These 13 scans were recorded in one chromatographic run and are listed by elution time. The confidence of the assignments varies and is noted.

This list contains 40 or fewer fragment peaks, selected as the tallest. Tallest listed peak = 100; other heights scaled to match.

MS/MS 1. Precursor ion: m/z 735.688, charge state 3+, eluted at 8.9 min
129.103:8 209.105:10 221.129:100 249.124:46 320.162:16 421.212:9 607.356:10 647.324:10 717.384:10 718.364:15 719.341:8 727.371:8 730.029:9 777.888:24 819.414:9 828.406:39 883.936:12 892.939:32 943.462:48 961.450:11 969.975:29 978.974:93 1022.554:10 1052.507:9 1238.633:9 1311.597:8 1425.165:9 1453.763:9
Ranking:
1. TFATETTTNSETNTEKSSKK | probable
Fragment assignments: y(1)-H2O = 129.103, a(2) = 221.129, b(2) = 249.124, b(3) = 320.162, b(4) = 421.212, y(13)-H2O++ = 718.364, y(13)++ = 727.371, p-NH3+++ = 730.029, y(14)++ = 777.888, y(15)-H2O++ = 819.414, y(15)++ = 828.406, y(16)-H2O++ = 883.936, y(16)++ = 892.939, y(17)++ = 943.462, y(18)-H2O++ = 969.975, y(18)++ = 978.974, y(9) = 1022.554, y(19)++ = 1052.507, y(11) = 1238.633

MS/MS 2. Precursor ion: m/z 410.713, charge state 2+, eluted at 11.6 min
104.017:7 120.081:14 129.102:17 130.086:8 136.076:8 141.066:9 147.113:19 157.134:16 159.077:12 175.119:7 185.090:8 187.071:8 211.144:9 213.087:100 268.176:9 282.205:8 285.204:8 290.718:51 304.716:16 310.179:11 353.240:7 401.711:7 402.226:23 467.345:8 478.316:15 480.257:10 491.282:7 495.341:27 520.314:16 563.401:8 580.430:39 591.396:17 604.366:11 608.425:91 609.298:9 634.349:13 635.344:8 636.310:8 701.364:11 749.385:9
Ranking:
1. ADNPIYK | secure
Fragment assignments: y(1)-H2O = 129.102, y(1)-NH3 = 130.086, immonium Y = 136.076, y(1) = 147.113, a(2) = 159.077, b(2) = 187.071, y(2) = 310.179, p-H2O++ = 401.711, y(4) = 520.314, y(5) = 634.349, y(6) = 749.385

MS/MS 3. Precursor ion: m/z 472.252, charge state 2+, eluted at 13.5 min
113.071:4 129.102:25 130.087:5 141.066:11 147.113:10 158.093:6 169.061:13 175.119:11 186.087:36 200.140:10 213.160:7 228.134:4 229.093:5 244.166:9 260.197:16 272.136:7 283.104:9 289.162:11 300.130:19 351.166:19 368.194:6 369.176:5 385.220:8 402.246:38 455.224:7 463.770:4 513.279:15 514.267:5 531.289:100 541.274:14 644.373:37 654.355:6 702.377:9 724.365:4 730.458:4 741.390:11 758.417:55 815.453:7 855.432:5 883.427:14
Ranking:
1. ANNIELNR | secure
Fragment assignments: a(2) = 158.093, b(2)-NH3 = 169.061, y(1) = 175.119, b(2) = 186.087, int NI-CO = 200.140, int NI = 228.134, int NN = 229.093, a(3) = 272.136, b(3)-NH3 = 283.104, y(2) = 289.162, b(3) = 300.130, y(3)-NH3 = 385.220, y(3) = 402.246, y(4)-H2O = 513.279, y(4)-NH3 = 514.267, y(4) = 531.289, y(5) = 644.373, y(6)-NH3 = 741.390, y(6) = 758.417, y(7)-NH3 = 855.432

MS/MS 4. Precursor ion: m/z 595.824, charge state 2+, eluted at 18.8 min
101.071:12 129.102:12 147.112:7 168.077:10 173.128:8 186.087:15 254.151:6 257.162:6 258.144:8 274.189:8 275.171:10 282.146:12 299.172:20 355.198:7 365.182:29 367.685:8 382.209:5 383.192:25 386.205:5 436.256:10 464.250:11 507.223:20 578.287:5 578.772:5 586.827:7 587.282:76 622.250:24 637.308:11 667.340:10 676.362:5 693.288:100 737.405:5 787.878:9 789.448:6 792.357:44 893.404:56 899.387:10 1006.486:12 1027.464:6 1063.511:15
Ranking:
1. QSSVLQISNSK | probable
Fragment assignments: a(1) = 101.071, y(1)-H2O = 129.102, y(1) = 147.112, y(8)-NH3++ = 436.256, p-H2O++ = 586.827, y(6) = 676.362, y(7) = 789.448

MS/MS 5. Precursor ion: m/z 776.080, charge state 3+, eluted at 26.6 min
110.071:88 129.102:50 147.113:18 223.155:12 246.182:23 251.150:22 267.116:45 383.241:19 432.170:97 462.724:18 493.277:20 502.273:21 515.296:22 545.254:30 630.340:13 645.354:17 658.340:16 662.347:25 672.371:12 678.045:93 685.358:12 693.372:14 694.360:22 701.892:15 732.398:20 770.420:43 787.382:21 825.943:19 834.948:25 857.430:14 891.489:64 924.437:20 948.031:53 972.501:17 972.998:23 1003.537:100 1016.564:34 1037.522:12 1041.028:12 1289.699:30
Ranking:
1. MYHLLEHIGTKPNVFYHVK | secure
Fragment assignments: immonium H = 110.071, y(1)-H2O = 129.102, y(1) = 147.113, int HL-CO = 223.155, y(2) = 246.182, int HL = 251.150, a(2) = 267.116, y(3) = 383.241, b(3) = 432.170, b(7)++ = 462.724, int HLLE = 493.277, y(8)++ = 502.273, b(4) = 545.254, a(5) = 630.340, y(11)++ = 645.354, b(5) = 658.340, b(11)++ = 662.347, y(17)+++ = 678.045, y(5) = 693.372, y(12)++ = 701.892, y(18)+++ = 732.398, y(13)++ = 770.420, b(6) = 787.382, y(14)-H2O++ = 825.943, y(14)++ = 834.948, y(15)++ = 891.489, b(7) = 924.437, y(16)++ = 948.031, b(16)++ = 972.501, b(16)++ iso1 = 972.998, y(8) = 1003.537, y(17)++ = 1016.564, b(8) = 1037.522, b(17)++ = 1041.028, y(11) = 1289.699

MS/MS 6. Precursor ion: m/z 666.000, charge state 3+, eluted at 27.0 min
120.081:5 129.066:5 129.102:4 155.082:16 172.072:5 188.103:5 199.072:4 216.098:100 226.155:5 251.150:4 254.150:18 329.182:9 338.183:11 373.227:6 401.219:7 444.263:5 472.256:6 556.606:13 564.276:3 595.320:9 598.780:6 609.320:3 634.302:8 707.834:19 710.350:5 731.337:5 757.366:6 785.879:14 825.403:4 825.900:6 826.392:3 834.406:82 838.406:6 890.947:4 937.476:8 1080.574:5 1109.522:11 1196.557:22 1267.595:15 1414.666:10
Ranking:
1. TNIPGVFASGDVQDKEYR | secure
Fragment assignments: immonium F = 120.081, int PG = 155.082, a(2) = 188.103, b(2)-NH3 = 199.072, b(2) = 216.098, int PGV = 254.150, b(3) = 329.182, y(2) = 338.183, int PGVF = 401.219, int PGVFA = 472.256, y(15)+++ = 556.606, y(4) = 595.320, y(10)++ = 598.780, y(11)++ = 634.302, y(12)++ = 707.834, y(5) = 710.350, y(13)++ = 757.366, y(14)++ = 785.879, y(15)-H2O++ = 825.403, y(15)-NH3++ = 825.900, y(15)++ = 834.406, y(6) = 838.406, y(16)++ = 890.947, y(7) = 937.476, y(9) = 1109.522, y(10) = 1196.557, y(11) = 1267.595, y(12) = 1414.666

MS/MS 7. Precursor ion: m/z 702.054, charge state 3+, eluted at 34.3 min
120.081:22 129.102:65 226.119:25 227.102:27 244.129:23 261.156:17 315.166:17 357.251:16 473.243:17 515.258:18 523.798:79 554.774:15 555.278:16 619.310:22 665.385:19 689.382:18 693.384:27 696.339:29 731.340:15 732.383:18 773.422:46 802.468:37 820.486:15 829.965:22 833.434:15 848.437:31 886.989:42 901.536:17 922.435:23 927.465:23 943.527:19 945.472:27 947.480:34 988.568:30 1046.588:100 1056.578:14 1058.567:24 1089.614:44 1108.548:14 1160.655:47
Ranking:
1. VKQDMEITIPEEVFGIKK | uncertain
Fragment assignments: immonium F = 120.081, y(1)-H2O = 129.102, b(8)++ = 473.243, y(9)++ = 523.798, b(6) = 731.340, y(7) = 820.486, b(8)-H2O = 927.465, b(8) = 945.472, y(9) = 1046.588, b(9) = 1058.567

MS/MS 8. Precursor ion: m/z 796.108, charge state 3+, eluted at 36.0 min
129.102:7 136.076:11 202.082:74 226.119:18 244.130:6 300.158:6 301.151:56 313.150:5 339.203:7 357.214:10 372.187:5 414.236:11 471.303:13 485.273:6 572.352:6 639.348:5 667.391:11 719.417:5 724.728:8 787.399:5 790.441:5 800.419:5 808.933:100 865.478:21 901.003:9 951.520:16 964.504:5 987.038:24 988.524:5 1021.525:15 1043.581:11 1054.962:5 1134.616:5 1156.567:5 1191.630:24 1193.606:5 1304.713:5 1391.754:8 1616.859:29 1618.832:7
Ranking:
1. SNVIATALPGASIGLGC[+71.0371]AFTPARK | probable
Fragment assignments: y(1)-H2O = 129.102, b(2) = 202.082, int PGA = 226.119, int ATA = 244.130, b(3) = 301.151, int PGAS = 313.150, int ALPG = 339.203, int IATA = 357.214, b(4) = 414.236, y(4) = 471.303, b(5) = 485.273, y(5) = 572.352, b(7)-H2O = 639.348, y(6) = 719.417, y(16)-NH3++ = 800.419, y(16)++ = 808.933, y(17)++ = 865.478, y(18)++ = 901.003, y(19)++ = 951.520, y(8) = 964.504, y(20)++ = 987.038, y(9) = 1021.525, y(21)++ = 1043.581, y(10) = 1134.616, y(11) = 1191.630, y(12) = 1304.713, y(13) = 1391.754, y(16) = 1616.859

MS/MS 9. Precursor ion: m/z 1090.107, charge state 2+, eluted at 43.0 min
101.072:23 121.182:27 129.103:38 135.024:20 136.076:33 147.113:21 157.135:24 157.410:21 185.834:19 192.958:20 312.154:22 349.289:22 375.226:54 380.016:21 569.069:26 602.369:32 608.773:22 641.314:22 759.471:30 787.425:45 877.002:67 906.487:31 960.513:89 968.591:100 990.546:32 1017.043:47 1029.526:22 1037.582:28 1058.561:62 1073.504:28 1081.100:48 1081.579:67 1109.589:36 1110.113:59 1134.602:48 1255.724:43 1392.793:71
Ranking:
1. ITEDTVKHLLELANQVDLK | probable
Fragment assignments: immonium Q = 101.072, y(1)-H2O = 129.103, y(1) = 147.113, y(3) = 375.226, b(6)-H2O = 641.314, b(7) = 787.425, b(8)-H2O = 906.487, b(17)++ = 960.513, b(18)++ = 1017.043, b(9) = 1037.582, p-H2O++ = 1081.100, p-NH3++ = 1081.579, y(11) = 1255.724, b(12) = 1392.793

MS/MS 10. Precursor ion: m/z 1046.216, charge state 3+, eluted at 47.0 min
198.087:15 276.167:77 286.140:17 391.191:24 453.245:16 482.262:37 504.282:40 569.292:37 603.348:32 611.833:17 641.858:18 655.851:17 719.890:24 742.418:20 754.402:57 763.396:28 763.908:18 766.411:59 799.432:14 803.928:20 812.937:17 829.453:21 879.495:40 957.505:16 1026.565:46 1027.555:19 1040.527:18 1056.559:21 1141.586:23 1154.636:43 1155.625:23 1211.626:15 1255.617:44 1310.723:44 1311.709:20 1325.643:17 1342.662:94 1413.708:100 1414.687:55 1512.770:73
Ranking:
1. IGDPVSPNKFVGVQSVVASNDFLYVLDTR | secure
Fragment assignments: y(2) = 276.167, b(3) = 286.140, y(3) = 391.191, b(5) = 482.262, y(4) = 504.282, b(6) = 569.292, y(5) = 603.348, b(13)++ = 655.851, b(14)++ = 719.890, b(15)-H2O++ = 754.402, b(15)++ = 763.396, y(6) = 766.411, b(16)-H2O++ = 803.928, b(16)++ = 812.937, y(7) = 879.495, y(8) = 1026.565, p-NH3+++ = 1040.527, y(9) = 1141.586, b(11) = 1154.636, b(12) = 1211.626, y(10) = 1255.617, b(13) = 1310.723, y(11)-NH3 = 1325.643, y(11) = 1342.662, y(12) = 1413.708, y(13) = 1512.770

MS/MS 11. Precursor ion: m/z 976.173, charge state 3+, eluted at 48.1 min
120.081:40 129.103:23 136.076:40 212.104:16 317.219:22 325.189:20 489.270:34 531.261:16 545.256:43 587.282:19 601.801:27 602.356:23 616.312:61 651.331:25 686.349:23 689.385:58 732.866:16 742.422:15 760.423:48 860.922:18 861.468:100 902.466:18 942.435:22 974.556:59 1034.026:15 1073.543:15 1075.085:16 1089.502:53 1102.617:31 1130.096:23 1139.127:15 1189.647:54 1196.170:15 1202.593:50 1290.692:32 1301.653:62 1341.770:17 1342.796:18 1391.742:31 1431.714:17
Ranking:
1. KMNELPDNFIVYATTSQLTASLGDGLK | secure
Fragment assignments: immonium F = 120.081, y(1)-H2O = 129.103, immonium Y = 136.076, y(3) = 317.219, y(5) = 489.270, b(9)++ = 545.256, int PDNFI = 587.282, b(10)++ = 601.801, y(6) = 602.356, b(5) = 616.312, b(11)++ = 651.331, int PDNFIV = 686.349, y(7) = 689.385, b(12)++ = 732.866, y(8)-H2O = 742.422, y(8) = 760.423, b(15)-NH3++ = 860.922, y(9) = 861.468, b(8) = 942.435, y(10) = 974.556, b(9) = 1089.502, y(11) = 1102.617, y(12) = 1189.647, b(10) = 1202.593, y(13) = 1290.692, b(11) = 1301.653, y(14) = 1391.742

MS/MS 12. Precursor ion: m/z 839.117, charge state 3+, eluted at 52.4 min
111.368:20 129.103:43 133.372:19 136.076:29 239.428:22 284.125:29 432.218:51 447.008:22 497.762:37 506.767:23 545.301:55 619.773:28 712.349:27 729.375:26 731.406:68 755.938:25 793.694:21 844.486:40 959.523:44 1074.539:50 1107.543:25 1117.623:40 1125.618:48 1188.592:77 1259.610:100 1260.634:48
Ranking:
1. ATELNTVLTSLIANDDLSVLNGNK | probable
Fragment assignments: y(1)-H2O = 129.103, b(3)-H2O = 284.125, y(4) = 432.218, y(5) = 545.301, b(7)-NH3 = 712.349, b(7) = 729.375, y(7) = 731.406, y(8) = 844.486, y(9) = 959.523, y(10) = 1074.539, b(11)-H2O = 1125.618, y(11) = 1188.592, y(12) = 1259.610

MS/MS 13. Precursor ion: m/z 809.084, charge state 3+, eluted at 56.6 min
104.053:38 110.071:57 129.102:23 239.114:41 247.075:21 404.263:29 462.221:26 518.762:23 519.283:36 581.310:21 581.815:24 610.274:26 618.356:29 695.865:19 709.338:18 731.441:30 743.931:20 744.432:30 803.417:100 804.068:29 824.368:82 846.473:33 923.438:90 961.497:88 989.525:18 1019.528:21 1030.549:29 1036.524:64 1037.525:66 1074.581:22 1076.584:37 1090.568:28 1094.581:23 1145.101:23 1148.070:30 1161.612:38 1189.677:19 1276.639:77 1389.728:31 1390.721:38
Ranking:
1. HTQGWVDVLIDSIDDLVDRTK | secure
Fragment assignments: immonium H = 110.071, y(1)-H2O = 129.102, b(2) = 239.114, y(3) = 404.263, b(8)++ = 462.221, b(9)++ = 518.762, y(4) = 519.283, y(10)++ = 581.310, y(10)++ iso1 = 581.815, b(5) = 610.274, y(5) = 618.356, b(6) = 709.338, y(6) = 731.441, b(7) = 824.368, y(7) = 846.473, b(8) = 923.438, y(8) = 961.497, b(9) = 1036.524, b(9) iso1 = 1037.525, y(9) = 1074.581, y(10) = 1161.612, y(11) = 1276.639, y(12) = 1389.728, y(12) iso1 = 1390.721

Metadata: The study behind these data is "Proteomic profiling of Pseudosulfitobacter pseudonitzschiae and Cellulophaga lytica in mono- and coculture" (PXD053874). Species listed for the study: Cellulophaga lytica and Pseudosulfitobacter pseudonitzschiae. The enzyme used for digestion was trypsin. MS2 spectra: HCD, acquired on Orbitrap Exploris 480.